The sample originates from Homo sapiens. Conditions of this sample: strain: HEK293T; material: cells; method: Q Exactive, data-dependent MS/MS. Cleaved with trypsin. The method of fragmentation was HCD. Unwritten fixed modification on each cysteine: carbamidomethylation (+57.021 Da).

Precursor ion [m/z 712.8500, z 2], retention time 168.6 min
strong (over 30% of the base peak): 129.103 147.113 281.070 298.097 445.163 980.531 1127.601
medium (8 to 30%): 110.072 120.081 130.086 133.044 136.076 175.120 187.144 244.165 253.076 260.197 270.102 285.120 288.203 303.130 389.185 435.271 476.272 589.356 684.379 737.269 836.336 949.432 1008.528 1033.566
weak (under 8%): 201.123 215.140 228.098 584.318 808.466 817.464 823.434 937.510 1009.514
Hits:
- CHFYEVLSEIK (confidence 99%)
Mods: only the fixed ones | Molecular formula: C65H97N15O19S | Calculated monoisotopic mass: 1423.6806 Da | Share of listed intensity explained: 65% | Bonds covered: 8 of 10 | Organism: Homo sapiens | Observed mass: 1423.685 Da
Fragment ions: 147.11 -> y1+, 260.20 -> y2+, 476.27 -> y4+, 589.36 -> y5+, 817.46 -> y7+, 980.53 -> y8+, 1127.60 -> y9+, 298.10 -> b2+, 445.16 -> b3+, 737.27 -> b5+, 836.34 -> b6+, 949.43 -> b7+, 129.10 -> y1-H2O+, 130.09 -> y1-NH3+, 133.04 -> a1+, 270.10 -> a2+, 201.12 -> int(LS), 110.07 -> imm. H, 120.08 -> imm. F, 136.08 -> imm. Y